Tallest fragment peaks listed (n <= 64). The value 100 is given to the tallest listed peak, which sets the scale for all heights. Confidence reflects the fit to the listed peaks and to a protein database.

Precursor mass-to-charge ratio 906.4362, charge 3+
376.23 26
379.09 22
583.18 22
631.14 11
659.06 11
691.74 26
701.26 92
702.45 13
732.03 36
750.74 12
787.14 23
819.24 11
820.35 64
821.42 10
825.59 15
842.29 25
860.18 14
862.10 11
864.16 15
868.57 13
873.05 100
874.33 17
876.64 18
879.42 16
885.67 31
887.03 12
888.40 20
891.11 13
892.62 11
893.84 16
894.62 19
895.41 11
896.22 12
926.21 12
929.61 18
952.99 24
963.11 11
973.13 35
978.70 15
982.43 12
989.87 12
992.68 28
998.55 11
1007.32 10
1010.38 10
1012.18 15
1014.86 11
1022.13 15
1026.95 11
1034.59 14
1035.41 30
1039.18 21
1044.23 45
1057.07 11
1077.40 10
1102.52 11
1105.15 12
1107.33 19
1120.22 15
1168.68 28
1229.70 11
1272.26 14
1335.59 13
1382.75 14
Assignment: [TMT6plex]-EDNIPQLEDVSQFLQTC[Trioxidation]TGFR (probable, 85%) / other (unlikely, 15%)
Calculated monoisotopic mass: 2716.2853 Da
Mass error: +0.5 ppm
Organism: Mus musculus
Residues whose order the peaks leave open: E1-I4, P5-Q6, L7-V10, S11-Q12, C17-T18, G19-F20
Matched peaks: y3 at 379.09 | y5 at 631.14 | b10²⁺ at 691.74 | b4 at 701.26 | b4 13C at 702.45 | y6 at 732.03 | y7 at 860.18 | b13²⁺ at 873.05 | y15²⁺ at 896.22 | b6 at 926.21 | b14²⁺ at 929.61 | y8 at 973.13 | b16²⁺ at 1044.23 | y9 at 1120.22 | b20²⁺ at 1272.26 | y11 at 1335.59

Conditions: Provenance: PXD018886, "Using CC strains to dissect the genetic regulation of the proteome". The sample analysed here came from Mus musculus. Sample conditions: material: liver; strain: Collaborative Cross inbred strains (mixed); mixed: 10 Collaborative Cross mice of both sexes plus pooled reference channel. Digestion: trypsin. Instrument used: Orbitrap Fusion Lumos. Fragmentation used: CID. Fragment m/z values are accurate only to about 0.5.